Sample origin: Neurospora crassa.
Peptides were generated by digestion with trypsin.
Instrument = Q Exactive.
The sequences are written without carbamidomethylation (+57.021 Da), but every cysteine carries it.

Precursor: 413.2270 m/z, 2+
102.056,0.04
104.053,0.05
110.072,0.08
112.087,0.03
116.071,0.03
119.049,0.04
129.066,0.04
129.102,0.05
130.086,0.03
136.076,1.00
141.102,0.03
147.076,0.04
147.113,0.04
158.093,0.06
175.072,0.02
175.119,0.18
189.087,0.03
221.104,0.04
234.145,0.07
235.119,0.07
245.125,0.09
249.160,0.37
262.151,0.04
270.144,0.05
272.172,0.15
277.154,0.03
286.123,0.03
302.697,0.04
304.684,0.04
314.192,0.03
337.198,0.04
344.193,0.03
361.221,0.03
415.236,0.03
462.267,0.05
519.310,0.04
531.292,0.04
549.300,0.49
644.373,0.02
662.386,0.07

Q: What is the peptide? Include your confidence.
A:
1. YLSTVSR (prob. 99%)

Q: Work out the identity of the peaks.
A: [(112.087, "immonium R-NH3"), (136.076, "immonium Y"), (158.093, "y1-NH3"), (175.119, "y1"), (189.087, "internal ST"), (245.125, "y2-NH3"), (249.160, "a2"), (262.151, "y2"), (277.154, "b2"), (344.193, "y3-NH3"), (361.221, "y3"), (462.267, "y4"), (531.292, "y5-H2O"), (549.300, "y5"), (644.373, "y6-H2O"), (662.386, "y6")]

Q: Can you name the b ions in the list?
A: b2.

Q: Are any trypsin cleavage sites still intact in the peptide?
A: No.